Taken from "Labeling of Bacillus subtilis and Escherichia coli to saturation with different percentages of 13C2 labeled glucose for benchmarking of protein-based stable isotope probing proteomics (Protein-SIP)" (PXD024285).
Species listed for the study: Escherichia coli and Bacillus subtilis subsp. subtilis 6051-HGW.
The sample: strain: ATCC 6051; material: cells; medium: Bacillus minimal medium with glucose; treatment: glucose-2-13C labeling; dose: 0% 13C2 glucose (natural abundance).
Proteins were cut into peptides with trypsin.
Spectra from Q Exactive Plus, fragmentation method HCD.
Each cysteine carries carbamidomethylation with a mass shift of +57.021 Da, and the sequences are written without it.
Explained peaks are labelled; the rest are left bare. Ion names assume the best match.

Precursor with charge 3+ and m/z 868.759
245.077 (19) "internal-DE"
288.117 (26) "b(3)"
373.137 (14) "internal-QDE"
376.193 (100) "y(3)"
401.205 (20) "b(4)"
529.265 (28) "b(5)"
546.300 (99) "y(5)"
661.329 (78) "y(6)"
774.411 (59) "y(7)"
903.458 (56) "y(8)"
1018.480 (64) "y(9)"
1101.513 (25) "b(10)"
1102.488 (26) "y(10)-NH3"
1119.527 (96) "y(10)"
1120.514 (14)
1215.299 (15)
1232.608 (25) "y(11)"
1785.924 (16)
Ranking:
1. ATDLQSIQDEISALTDEIDGISNR (prob. 0.99)
Modified residues: none | Molecular formula: C107H178N30O45 | Monoisotopic mass: 2603.2562 Da | Matched intensity: 94% | Protein match: Flagellin (hag, P02968) | Position in protein: 106-129 | Species: Bacillus subtilis | Observed mass: 2603.255 Da